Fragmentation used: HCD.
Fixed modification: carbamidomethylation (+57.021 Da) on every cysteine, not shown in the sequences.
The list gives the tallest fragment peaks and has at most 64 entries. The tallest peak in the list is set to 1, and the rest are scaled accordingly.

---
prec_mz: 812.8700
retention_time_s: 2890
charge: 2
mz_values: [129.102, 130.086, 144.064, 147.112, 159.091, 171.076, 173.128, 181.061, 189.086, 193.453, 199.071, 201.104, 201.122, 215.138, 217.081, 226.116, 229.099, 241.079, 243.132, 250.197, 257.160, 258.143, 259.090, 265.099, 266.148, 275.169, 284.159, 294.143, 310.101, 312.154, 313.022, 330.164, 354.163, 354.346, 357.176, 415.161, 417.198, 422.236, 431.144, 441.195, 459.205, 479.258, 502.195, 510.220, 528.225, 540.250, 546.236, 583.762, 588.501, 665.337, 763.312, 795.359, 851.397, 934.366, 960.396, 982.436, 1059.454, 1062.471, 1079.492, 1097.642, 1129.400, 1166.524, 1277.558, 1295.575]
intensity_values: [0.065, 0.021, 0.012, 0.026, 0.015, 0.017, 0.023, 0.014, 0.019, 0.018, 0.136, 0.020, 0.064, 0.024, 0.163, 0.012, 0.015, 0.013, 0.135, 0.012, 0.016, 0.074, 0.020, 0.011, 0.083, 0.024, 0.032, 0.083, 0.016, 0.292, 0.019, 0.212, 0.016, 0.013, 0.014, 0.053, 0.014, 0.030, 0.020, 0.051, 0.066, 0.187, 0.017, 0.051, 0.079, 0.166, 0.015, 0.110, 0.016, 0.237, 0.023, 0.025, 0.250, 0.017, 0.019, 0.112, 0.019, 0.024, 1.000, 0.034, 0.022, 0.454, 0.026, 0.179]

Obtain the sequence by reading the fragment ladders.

Precursor: m/z 812.8700; charge: 2+; neutral mass: 1623.725 Da.

y fragments, read from the C-terminus, starting with one water and one proton (19.018):
y1 147.112: +128.094 = K
y2 275.169: +128.057 = Q
y3 422.236: +147.067 = F
y4 479.258: +57.022 = G
y5 665.337: +186.079 = W
y? 851.397: +186.060 = a gap consistent with W, or A + D, or E + G
y? 982.436: +131.039 = M
y? 1079.492: +97.056 = P
y? 1166.524: +87.032 = S
y? 1295.575: +129.051 = E
From: last y ion; to: whole peptide (MH+); difference: 329.16 = a gap, not read here

The b ions, taken from the N-terminus, build up from a proton (1.007):
b2 217.081: +216.074 = a gap consistent with D + T, or E + S
b3 330.164: +113.083 = L/I
b4 459.205: +129.041 = E
b5 546.236: +87.031 = S
b? 960.396: +414.160 = a gap, not read here

Together the steps give <gap 216.074>LESPM<gap 186.060>WGFQK, with each open stretch written as its mass. Mass does not tell L from I, so L stands for either.

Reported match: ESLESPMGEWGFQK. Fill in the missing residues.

The gap of 216.074 is ES, calculated 216.075.
The gap of 186.060 is GE, calculated 186.064.
Peptide mass: 1623.724 Da (calculated).

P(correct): 99%
Assignments:
1079.492	y9
1166.524	y10
312.154	b3-H2O
851.397	y7
665.337	y5
330.164	b3
479.258	y4
1295.575	y11
540.250	y9²⁺
217.081	b2
199.071	b2-H2O
243.132	internal LE
982.436	y8
583.762	y10²⁺
528.225	b5-H2O
258.143	y2-NH3
459.205	b4
129.102	y1-H2O
201.122	internal SL
415.161	internal PMGE
441.195	b4-H2O
422.236	y3
147.112	y1
1277.558	y11-H2O
215.138	internal LE-CO
275.169	y2
1062.471	y9-NH3
173.128	internal SL-CO
130.086	y1-NH3
201.104	internal PM-CO
960.396	b9
189.086	a2
257.160	y2-H2O
546.236	b5
229.099	internal PM
159.091	Imm-W
417.198	y7-H2O²⁺